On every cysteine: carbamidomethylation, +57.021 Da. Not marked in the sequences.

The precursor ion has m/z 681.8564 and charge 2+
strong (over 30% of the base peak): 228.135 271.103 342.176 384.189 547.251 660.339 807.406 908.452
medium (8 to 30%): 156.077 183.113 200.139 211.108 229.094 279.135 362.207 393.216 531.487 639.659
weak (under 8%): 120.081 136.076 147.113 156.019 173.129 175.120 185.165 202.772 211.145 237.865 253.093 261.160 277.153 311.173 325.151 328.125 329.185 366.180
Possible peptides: {"LNNLTFLYLDH": "near certain"}
Formula: C64H95N15O18; Matched intensity: 88%; Cleavages seen: 9 of 10; Source protein: Mimecan (OGN, P20774); Position in protein: 212-222; Order not fixed by the main ion series: L1-N2
Fragment ions:
156.08	y1
271.10	y2
384.19	y3
547.25	y4
660.34	y5
807.41	y6
908.45	y7
228.14	b2
342.18	b3
253.09	y2-H2O
366.18	y3-H2O
211.11	b2-NH3
325.15	b3-NH3
200.14	a2
229.09	int NN
261.16	int FL
277.15	int LY
311.17	int NLT-H2O
329.19	int NLT
362.21	int LTF
120.08	imm. F
136.08	imm. Y

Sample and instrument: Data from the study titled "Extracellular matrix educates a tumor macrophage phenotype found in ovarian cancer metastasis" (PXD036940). Sample source (organism): Homo sapiens. Conditions of this sample: clinical group: ovarian cancer metastasis; extract: ECM enrichment, urea solubilization, trypsin digest. Digestion of the proteins employed trypsin. The instrument in this experiment was Q Exactive.